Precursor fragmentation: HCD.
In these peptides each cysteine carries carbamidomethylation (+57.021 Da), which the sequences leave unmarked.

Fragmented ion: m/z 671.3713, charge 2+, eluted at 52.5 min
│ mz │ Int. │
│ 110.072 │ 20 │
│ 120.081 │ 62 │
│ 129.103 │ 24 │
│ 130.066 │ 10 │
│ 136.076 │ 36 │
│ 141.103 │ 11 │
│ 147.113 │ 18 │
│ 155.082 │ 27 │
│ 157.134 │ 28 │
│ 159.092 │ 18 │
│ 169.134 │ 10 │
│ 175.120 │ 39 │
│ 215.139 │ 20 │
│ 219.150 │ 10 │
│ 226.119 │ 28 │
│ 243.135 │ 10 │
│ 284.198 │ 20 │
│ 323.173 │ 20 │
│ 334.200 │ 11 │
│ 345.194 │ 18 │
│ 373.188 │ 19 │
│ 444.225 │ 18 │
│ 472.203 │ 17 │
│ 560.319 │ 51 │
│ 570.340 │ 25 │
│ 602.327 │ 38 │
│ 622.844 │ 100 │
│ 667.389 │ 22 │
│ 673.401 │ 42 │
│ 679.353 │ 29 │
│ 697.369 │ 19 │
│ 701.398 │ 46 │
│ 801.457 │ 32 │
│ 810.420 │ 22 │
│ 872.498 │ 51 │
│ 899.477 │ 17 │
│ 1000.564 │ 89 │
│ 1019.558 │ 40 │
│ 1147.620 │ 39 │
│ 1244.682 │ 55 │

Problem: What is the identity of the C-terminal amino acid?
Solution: Arginine, symbol R.

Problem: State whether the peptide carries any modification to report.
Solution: The answer is no.

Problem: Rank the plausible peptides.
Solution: {"PPGAFAQLGQLSR": "very high, 99%"}

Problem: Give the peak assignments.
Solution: 120.081 imm F, 155.082 int(PG), 175.120 y1, 226.119 int(PGA), 323.173 b4, 373.188 int(PGAF), 444.225 int(PGAFA), 560.319 y5, 622.844 y12(2+), 673.401 y6, 801.457 y7, 872.498 y8, 1019.558 y9, 1147.620 y11, 1244.682 y12

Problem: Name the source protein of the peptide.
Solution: Leucine-rich repeat and fibronectin type-III domain-containing protein 4 (LRFN4, Q6PJG9), residues 185 to 197.

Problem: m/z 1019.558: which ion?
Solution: m/z 1019.558 is labelled y9, which refers to the last 9 residues (FAQLGQLSR), charge 1+.

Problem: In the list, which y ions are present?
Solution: y1, y5, y6, y7, y8, y9, y11 and y12.

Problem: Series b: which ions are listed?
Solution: b4.